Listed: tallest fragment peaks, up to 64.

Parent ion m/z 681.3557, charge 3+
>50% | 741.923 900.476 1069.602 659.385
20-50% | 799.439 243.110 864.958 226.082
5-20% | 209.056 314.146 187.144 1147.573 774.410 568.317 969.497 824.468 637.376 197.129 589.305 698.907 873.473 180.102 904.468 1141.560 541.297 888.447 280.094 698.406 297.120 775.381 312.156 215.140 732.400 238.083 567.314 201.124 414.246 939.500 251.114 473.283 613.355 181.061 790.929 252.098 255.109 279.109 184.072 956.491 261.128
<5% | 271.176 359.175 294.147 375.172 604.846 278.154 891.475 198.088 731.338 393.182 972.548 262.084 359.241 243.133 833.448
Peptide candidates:
  NQAMDSGLRPVVDSVNAIR (0.99)
Mass error: +3.8 ppm
Intensity explained: 63%
Peptide ends: one end was not made by the enzyme
Residues whose order the peaks leave open: N1-Q2, G7-L8, S14-V15, A17-R19
Fragment ions: 197.129 = internal PV, 226.082 = b2-NH3, 243.110 = b2, 271.176 = y2-NH3, 297.120 = b3-NH3, 314.146 = b3, 359.241 = y3, 414.246 = internal SGLR, 473.283 = y4, 604.846 = y11-NH3 2+, 613.355 = y11 2+, 659.385 = y6, 698.406 = y13 2+, 698.907 = y13 2+ iso1, 741.923 = y14 2+, 774.410 = y7, 790.929 = y15-NH3 2+, 799.439 = y15 2+, 864.958 = y16 2+, 873.473 = y8, 891.475 = y17-H2O 2+, 900.476 = y17 2+, 972.548 = y9, 1069.602 = y10

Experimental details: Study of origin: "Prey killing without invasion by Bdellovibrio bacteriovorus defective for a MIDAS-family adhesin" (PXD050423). Recorded for this sample: organism: Escherichia coli prey with Bdellovibrio bacteriovorus predator; strain: B. bacteriovorus HD100 Δbd0875 on E. coli S17-1; material: empty bdelloplasts enriched by Percoll gradient; genotype: predator deletion of bd0875 (MIDAS adhesin). Proteins were subjected to digestion with trypsin. The instrument was Q Exactive, and the fragmentation method was HCD.